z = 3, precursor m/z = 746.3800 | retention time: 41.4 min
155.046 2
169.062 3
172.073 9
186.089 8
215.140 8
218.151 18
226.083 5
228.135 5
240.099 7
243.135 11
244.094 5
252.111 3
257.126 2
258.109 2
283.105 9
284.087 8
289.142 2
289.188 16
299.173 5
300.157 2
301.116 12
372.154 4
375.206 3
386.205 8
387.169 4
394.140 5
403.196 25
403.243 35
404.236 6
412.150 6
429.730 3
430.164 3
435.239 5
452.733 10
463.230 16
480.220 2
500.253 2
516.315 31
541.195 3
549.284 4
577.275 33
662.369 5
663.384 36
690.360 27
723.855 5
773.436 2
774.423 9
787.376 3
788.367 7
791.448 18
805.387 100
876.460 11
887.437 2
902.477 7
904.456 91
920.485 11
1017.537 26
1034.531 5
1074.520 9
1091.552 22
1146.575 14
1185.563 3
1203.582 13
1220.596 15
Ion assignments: 218.151 y2 +AK, 289.188 y3 +A, 516.315 y5 +IN, 663.384 y6 +F, 791.448 y7 +Q, 920.485 y8 +E, 1034.531 y9 +N, 1091.552 y10 +G, 1220.596 y11 +E, 300.157 b3 +LGE, 1017.537 b9, 1146.575 b10 +E, 1203.582 b11 +G, 386.205 y4-17, 774.423 y7-17, 902.477 y8-18, 1074.520 y10-17, 257.126 int NAA, 283.105 int EGN-18, 299.173 int INA, 301.116 int EGN, 372.154 int NEQ, 375.206 int FIN
Best hit: LGEYNIEVVEGNEQFINAAK
Reliability: very high, 99%
Modifications: none; Formula: C99H153N25O34; Calculated monoisotopic mass: 2236.1012 Da; Mass error: +7.6 ppm; Share of listed intensity explained: 37%; Backbone bonds with an ion: 10 of 19; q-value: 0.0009; Order not fixed by the main ion series: L1-E3, Y4-V9, I16-N17, A19-K20

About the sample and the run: Proteins were proteolysed with trypsin. Instrument used: Q Exactive HF.